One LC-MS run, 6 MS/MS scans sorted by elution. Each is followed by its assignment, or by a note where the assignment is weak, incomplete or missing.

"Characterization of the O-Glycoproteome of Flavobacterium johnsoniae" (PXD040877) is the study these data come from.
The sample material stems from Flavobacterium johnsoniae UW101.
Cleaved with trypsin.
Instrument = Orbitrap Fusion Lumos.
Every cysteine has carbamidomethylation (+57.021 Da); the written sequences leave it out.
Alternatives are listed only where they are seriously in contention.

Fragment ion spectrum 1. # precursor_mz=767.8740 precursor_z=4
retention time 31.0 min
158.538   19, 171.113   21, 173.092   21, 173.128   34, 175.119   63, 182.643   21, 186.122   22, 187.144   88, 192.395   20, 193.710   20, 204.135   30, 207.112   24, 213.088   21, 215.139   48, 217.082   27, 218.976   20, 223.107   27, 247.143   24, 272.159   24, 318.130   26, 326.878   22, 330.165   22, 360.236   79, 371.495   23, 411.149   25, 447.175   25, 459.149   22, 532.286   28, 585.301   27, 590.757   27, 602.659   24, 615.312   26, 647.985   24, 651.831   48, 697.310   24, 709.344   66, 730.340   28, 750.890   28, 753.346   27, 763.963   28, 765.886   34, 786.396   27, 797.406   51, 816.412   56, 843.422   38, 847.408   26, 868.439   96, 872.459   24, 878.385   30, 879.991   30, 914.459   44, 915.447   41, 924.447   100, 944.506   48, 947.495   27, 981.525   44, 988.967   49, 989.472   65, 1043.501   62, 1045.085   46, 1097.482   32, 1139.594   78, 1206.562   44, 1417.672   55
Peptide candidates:
  VAKIEGAGM(ox)AFESETIDYGTIAHNADGKR as its M+1 isotope: 90%
Mods: oxidation on M9 | Monoisotopic mass: 3066.4717 Da | Bond coverage: 13 of 28 | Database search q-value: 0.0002 | Protein: DUF1573 domain-containing protein (Fjoh_1722, A5FJ62) | Measured neutral mass: 3067.467 Da (M+1 peak) | Order not fixed by the main ion series: V1-A2, K3-F11, S13-E14, G19-T20, H23-D26, G27-K28
Fragment ions:
- 171.113: b2
- 175.119: y1
- 272.159: int(GTI)
- 318.130: int(SET)
- 330.165: int(TID)
- 360.236: y3
- 447.175: int(ESET)
- 651.831: y12++
- 709.344: y13++
- 765.886: y14++
- 797.406: y7
- 816.412: y15++
- 868.439: y8
- 915.447: y17-H2O++
- 924.447: y17++
- 981.525: y9
- 988.967: y18++
- 989.472: y18++ 13C
- 1139.594: y11
- 1417.672: y13

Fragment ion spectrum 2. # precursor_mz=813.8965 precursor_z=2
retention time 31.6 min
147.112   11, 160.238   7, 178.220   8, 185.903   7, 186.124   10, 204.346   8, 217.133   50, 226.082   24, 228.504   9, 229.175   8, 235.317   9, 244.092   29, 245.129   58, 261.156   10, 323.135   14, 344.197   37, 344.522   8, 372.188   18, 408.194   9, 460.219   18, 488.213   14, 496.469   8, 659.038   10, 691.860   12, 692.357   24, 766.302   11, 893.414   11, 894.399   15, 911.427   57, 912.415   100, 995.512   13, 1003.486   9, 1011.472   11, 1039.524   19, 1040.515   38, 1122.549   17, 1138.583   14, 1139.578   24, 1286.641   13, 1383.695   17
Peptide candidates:
  ENPFVKPFYDQ(deam)NK: 55%
  ENPFVKPFYDQN(deam)K: 10%
The site of the modification is ambiguous.
Measured neutral mass: 1625.778 Da
Fragment ions, taking the likeliest candidate:
- 147.112: y1
- 217.133: int(PF-CO)
- 226.082: b2-H2O
- 244.092: b2
- 245.129: int(PF)
- 261.156: y2
- 323.135: b3-H2O
- 344.197: int(PFV)
- 372.188: y3-H2O
- 408.194: int(PFY)
- 460.219: a4
- 488.213: b4
- 692.357: y11++
- 766.302: int(PFYDQ(deam)N)
- 894.399: y7-H2O
- 912.415: y7
- 1040.515: y8
- 1122.549: b9
- 1139.578: y9
- 1286.641: y10
- 1383.695: y11

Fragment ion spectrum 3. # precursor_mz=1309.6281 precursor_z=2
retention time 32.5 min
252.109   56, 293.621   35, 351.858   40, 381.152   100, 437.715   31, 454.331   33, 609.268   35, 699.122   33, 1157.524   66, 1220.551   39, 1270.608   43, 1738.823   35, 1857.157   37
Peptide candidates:
  NHEVEANTYVLKPGDQFGGSQITN: 90%
Mods: none | Monoisotopic mass: 2617.2409 Da | Bond coverage: 6 of 23 | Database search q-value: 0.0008 | Protein: cellulase (Fjoh_1022, A5FL64) | Measured neutral mass: 2617.242 Da | Order not fixed by the main ion series: N1-H2, V4-E5, A6-V10, P13-N24
Fragment ions:
- 252.109: b2
- 381.152: b3
- 609.268: b5
- 1157.524: b10
- 1220.551: y12
- 1270.608: b11

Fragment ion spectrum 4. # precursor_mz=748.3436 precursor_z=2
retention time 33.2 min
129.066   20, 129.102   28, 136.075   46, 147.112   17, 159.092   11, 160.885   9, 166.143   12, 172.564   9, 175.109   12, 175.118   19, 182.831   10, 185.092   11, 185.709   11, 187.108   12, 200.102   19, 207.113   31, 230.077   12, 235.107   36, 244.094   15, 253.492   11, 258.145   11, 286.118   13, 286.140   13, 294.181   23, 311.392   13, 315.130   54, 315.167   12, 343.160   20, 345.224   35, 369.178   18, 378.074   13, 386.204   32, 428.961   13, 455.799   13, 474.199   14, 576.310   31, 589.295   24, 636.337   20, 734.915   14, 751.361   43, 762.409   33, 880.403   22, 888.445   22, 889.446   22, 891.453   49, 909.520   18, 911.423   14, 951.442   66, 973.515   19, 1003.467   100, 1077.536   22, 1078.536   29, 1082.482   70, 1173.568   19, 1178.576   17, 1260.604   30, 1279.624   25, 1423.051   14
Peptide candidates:
  AGADVMAEN(deam)NIDFK: 90%
  AGADVMAENN(deam)IDFK: 5%
The site of the modification is ambiguous.
Mods: deamidation on N9 | Monoisotopic mass: 1494.6661 Da | Bond coverage: 10 of 13 | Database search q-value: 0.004 | Protein: Urocanate hydratase (hutU, A5FIN3) | Measured neutral mass: 1494.673 Da | Order not fixed by the main ion series: A1-G2, N10-D12
Fragment ions, taking the likeliest candidate:
- 129.066: b2
- 129.102: y1-H2O
- 147.112: y1
- 200.102: b3
- 244.094: int(GAD)
- 286.140: int(ADV)
- 294.181: y2
- 315.130: b4
- 343.160: int(N(deam)NI)
- 636.337: y5
- 751.361: y6
- 880.403: y7
- 951.442: y8
- 1082.482: y9

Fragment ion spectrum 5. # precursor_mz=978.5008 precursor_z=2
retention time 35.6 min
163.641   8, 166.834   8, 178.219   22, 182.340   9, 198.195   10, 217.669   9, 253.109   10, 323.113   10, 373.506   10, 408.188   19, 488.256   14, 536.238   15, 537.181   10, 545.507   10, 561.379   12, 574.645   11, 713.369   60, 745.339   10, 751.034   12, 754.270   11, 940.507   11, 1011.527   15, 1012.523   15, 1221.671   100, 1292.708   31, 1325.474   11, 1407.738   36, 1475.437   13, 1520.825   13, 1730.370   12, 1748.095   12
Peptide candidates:
  GAGSYIDAPIANIPQGNAAR: 90%
Mods: none | Monoisotopic mass: 1954.9861 Da | Bond coverage: 8 of 19 | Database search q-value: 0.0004 | Protein: Regulator of chromosome condensation, RCC1 (Fjoh_1189, A5FKP6) | Measured neutral mass: 1954.987 Da | Order not fixed by the main ion series: G1-Y5, P9-I10, N12-I13, P14-Q15, G16-R20
Fragment ions:
- 488.256: y5
- 713.369: y7
- 940.507: y9
- 1011.527: y10
- 1012.523: y10 13C
- 1221.671: y12
- 1292.708: y13
- 1407.738: y14
- 1520.825: y15

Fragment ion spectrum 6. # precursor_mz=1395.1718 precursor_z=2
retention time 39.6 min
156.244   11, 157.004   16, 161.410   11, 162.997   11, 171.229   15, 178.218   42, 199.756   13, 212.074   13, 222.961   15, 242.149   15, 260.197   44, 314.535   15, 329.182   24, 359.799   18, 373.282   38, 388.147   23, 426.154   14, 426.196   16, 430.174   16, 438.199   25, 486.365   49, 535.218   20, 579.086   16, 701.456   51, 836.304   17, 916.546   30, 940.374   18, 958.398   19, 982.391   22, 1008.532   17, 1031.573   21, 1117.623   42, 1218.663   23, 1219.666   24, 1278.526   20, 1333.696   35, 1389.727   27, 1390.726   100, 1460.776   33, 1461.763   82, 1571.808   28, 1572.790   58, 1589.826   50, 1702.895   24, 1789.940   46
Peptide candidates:
  SSSGFNGTDFSIQAGN(deam)TSNSQSQLLIK: 75%
  SSSGFNGTDFSIQAGNTSN(deam)SQSQLLIK: 20%
The site of the modification is ambiguous.
Protein: Uncharacterized protein (Fjoh_2051, A5FI91) | Measured neutral mass: 2788.329 Da
Fragment ions, taking the likeliest candidate:
- 242.149: int(IQ)
- 260.197: y2
- 329.182: int(SIQ)
- 373.282: y3
- 388.147: int(NGTD)
- 486.365: y4
- 701.456: y6
- 836.304: b9-NH3
- 916.546: y8
- 982.391: b10-H2O
- 1117.623: y10
- 1218.663: y11
- 1219.666: y11 13C
- 1333.696: y12
- 1390.726: y13
- 1461.763: y14
- 1571.808: y15-H2O
- 1572.790: y15-NH3
- 1589.826: y15
- 1702.895: y16
- 1789.940: y17